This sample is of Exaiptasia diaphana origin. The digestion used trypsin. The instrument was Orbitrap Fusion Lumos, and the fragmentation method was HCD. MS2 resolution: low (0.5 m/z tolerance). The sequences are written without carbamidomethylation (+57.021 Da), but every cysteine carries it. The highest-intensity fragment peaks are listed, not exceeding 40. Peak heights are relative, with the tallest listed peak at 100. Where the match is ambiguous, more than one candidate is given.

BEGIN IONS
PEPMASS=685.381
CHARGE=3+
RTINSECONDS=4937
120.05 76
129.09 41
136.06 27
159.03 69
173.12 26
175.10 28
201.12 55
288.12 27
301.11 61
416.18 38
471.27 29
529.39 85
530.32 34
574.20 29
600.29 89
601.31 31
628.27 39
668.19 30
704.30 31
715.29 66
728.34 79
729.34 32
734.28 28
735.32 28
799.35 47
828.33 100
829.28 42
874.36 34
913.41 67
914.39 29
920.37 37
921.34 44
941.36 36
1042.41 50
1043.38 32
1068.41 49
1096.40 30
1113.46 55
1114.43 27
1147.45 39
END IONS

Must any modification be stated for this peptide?
No, nothing to report.

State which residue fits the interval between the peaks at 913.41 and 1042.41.
Gap of 129.00 observed, consistent with residue mass 129.04 for glutamate (E).

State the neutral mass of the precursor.
2053.121 Da, which is the difference m/z − 1.00728 multiplied by 3.

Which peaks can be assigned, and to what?
173.12 a2
175.10 y1
201.12 b2
288.12 y2
301.11 a3
416.18 y3
471.27 b9++
529.39 y4
530.32 y4 isotope
600.29 y5 or b6
628.27 b12++
715.29 b7
728.34 y6
729.34 y6 isotope
799.35 y7
828.33 b8
829.28 b8 isotope
913.41 y8
914.39 y8 isotope
941.36 b9
1042.41 y9
1043.38 y9 isotope
1113.46 y10
1114.43 y10 isotope

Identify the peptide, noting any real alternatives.
SLKEAADIIAENAQALQLR [99%]